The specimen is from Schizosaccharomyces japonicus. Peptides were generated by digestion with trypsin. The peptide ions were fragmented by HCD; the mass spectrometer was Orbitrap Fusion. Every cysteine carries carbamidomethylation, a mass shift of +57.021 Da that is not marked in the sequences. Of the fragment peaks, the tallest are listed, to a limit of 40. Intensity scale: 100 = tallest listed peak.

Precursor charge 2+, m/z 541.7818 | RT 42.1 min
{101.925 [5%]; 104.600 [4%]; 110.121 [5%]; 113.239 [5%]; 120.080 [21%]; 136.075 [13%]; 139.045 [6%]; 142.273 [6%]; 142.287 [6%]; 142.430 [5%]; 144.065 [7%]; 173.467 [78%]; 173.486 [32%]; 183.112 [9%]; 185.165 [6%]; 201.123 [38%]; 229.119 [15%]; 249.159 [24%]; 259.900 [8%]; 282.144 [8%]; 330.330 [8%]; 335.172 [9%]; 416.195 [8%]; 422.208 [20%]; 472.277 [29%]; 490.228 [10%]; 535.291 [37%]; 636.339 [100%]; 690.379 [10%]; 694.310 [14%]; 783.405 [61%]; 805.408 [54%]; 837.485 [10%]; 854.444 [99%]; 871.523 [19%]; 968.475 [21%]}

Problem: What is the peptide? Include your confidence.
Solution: EVAFTLSGMK
Confidence in the match: 99%

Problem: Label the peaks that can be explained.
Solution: imm F = 120.080; a2 = 201.123; b2 = 229.119; b3-H2O = 282.144; y3 = 335.172; y4 = 422.208; y5 = 535.291; y6 = 636.339; y7 = 783.405; b8 = 805.408; y8 = 854.444

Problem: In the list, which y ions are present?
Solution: y3, y4, y5, y6, y7 and y8.

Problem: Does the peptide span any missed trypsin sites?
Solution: None.

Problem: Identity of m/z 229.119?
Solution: The peak at m/z 229.119 is assigned to b2, which represents the first 2 residues (EV), charge 1+.